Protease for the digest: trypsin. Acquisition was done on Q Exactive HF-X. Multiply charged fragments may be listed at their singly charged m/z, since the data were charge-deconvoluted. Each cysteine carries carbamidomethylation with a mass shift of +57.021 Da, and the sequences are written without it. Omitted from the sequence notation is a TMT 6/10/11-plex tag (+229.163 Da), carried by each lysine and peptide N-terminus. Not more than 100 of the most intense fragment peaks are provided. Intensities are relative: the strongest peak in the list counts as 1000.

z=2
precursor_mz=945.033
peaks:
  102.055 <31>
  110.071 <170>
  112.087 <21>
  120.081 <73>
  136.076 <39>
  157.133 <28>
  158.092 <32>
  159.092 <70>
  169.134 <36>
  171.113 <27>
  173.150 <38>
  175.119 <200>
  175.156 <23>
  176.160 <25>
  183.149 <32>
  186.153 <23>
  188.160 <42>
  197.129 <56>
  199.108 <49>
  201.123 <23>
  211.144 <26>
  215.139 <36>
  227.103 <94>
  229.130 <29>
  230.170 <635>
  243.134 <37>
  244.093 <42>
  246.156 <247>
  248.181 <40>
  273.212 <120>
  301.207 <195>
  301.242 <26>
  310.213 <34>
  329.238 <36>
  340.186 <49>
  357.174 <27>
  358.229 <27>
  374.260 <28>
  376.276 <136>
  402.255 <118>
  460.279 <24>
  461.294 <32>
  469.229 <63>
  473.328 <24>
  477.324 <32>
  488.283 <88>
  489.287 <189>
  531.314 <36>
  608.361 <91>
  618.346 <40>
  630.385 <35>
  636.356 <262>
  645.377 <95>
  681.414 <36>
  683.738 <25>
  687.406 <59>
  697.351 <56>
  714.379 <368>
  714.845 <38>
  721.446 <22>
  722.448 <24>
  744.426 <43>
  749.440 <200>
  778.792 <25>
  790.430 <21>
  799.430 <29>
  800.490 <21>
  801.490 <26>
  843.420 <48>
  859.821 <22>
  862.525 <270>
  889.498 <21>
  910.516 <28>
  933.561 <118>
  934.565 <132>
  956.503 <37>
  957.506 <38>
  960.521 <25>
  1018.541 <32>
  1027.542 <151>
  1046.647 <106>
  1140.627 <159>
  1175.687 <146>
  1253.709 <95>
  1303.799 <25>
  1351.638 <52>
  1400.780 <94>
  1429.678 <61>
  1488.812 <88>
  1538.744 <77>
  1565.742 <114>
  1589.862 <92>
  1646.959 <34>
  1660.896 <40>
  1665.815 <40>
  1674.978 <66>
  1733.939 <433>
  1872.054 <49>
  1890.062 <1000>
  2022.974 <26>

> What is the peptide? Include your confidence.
{"ATSFLLALEPELEAR": "99%"}

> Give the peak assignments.
imm(E)	102.055
imm(R-NH3)	112.087
imm(F)	120.081
y1-NH3	158.092
y1	175.119
int EP-CO	199.108
int LE-CO	215.139
int EP	227.103
y2-NH3	229.130
intact tag	230.170
int LE	243.134
y2	246.156
a1	273.212
b1	301.207
int LEP	340.186
a2	374.260
b2	402.255
a3	461.294
int LEPE	469.229
y4	488.283
b3	489.287
a4	608.361
b4-H2O	618.346
b4	636.356
y6-NH3	697.351
y6	714.379
a5	721.446
b5	749.440
y7	843.420
b6	862.525
b7	933.561
b7 isotope	934.565
y8	956.503
y8 isotope	957.506
y9	1027.542
b8	1046.647
y10	1140.627
b9	1175.687
y11	1253.709
y12	1400.780

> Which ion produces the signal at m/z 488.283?
The signal at m/z 488.283 corresponds to y4, namely the last 4 residues (LEAR), charge 1+.